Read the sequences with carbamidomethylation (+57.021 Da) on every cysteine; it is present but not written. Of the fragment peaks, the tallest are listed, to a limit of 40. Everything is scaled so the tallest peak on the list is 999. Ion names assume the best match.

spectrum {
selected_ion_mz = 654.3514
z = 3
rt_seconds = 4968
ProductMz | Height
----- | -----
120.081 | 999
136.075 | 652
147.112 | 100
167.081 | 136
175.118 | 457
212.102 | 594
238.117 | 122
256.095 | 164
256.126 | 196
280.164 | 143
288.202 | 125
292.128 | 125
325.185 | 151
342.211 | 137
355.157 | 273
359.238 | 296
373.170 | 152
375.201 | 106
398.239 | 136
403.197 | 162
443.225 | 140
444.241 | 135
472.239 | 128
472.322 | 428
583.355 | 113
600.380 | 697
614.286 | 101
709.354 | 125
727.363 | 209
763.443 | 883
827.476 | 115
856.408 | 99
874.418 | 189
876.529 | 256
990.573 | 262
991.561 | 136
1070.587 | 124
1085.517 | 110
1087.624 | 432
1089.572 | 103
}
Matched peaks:
| m/z | ion |
|---|---|
| 175.12 | y1 |
| 288.20 | y2 |
| 359.24 | y3 |
| 472.32 | y4 |
| 600.38 | y5 |
| 763.44 | y6 |
| 876.53 | y7 |
| 990.57 | y8 |
| 1087.62 | y9 |
| 373.17 | b4 |
| 472.24 | b5 |
| 727.36 | b8 |
| 874.42 | b9 |
| 1085.52 | b11 |
| 342.21 | y3-NH3 |
| 583.36 | y5-NH3 |
| 1070.59 | y9-NH3 |
| 355.16 | b4-H2O |
| 709.35 | b8-H2O |
| 856.41 | b9-H2O |
| 444.24 | a5 |
| 212.10 | internal PN |
| 238.12 | internal PSA-H2O |
| 256.13 | internal PSA |
| 292.13 | internal YQ |
| 325.19 | internal PNL |
| 403.20 | internal PSAF |
| 120.08 | F immonium |
| 136.08 | Y immonium |
First choice: VN[+0.9840]GTVPSAFPNLYQLALR
Reliability: 95%
Mods: deamidation on N2
Error: -4.8 ppm
Share of listed intensity explained: 86%
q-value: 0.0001
Observed mass: 1960.032 Da

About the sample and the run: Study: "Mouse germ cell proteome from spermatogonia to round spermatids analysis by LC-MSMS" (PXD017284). The specimen is from Mus musculus. Digested with trypsin. Data were collected with HCD fragmentation on Q Exactive HF.